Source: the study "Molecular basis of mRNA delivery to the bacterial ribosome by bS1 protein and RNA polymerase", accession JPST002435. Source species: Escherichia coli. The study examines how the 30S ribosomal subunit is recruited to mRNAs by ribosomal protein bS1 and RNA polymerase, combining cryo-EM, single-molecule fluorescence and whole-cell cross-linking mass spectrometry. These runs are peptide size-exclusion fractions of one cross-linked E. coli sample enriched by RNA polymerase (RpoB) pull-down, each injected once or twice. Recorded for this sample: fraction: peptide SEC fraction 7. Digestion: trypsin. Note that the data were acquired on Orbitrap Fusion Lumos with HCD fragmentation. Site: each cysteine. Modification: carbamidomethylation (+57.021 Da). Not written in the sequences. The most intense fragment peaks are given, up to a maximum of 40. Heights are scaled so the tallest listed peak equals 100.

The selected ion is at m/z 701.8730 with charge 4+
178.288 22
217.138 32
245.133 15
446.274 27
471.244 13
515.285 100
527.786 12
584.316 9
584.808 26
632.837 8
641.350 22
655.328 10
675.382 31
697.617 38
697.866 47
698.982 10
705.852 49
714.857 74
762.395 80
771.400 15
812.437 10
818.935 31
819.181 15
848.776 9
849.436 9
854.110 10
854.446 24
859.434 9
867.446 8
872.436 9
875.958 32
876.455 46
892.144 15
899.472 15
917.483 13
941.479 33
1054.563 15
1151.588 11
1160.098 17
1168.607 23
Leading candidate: unassigned